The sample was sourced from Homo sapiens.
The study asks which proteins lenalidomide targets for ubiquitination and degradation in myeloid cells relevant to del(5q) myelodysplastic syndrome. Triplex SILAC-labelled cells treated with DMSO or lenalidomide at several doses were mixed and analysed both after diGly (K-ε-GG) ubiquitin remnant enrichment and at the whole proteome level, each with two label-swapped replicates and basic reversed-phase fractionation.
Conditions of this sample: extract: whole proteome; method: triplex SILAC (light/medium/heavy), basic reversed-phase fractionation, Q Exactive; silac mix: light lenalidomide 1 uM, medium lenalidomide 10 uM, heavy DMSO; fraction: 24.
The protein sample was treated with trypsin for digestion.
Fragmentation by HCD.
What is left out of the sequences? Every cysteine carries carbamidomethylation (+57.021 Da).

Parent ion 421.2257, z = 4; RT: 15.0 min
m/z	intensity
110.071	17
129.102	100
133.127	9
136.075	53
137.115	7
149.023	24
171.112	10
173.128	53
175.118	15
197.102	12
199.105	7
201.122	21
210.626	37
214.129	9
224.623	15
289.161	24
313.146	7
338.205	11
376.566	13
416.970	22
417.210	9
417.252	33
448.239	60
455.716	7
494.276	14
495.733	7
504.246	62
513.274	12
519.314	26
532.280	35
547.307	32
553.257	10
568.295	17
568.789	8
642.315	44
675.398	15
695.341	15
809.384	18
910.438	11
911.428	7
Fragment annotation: [(110.071, "Imm-H"), (136.075, "Imm-Y"), (171.112, "int. PT-28"), (175.118, "y1"), (197.102, "b2-17"), (199.105, "int. PT"), (214.129, "b2"), (224.623, "b4^2"), (289.161, "y2"), (313.146, "int. PTN"), (338.205, "b6^2"), (416.970, "precursor-17^4"), (417.252, "y3"), (448.239, "b4"), (455.716, "y7^2"), (494.276, "b9^2"), (495.733, "y8-17^2"), (504.246, "y8^2"), (519.314, "a5"), (532.280, "y4"), (547.307, "b5"), (568.295, "y9^2"), (675.398, "b6"), (695.341, "y5"), (809.384, "y6"), (910.438, "y7")]
Peptide candidates:
1. GRPHVKPTNYDKNR (confidence 0.99)
Modifications: none | Chemical formula: C72H116N26O21 | Explained intensity: 61% | Backbone bonds with an ion: 11 of 13 | From protein: tRNA-dihydrouridine(47) synthase [NAD(P)(+)]-like (DUS3L, Q96G46) | Residues: 109-122 | Organism: Homo sapiens | Precursor neutral mass: 1680.874 Da | Order not shown by the fragments: G1-R2, P3-H4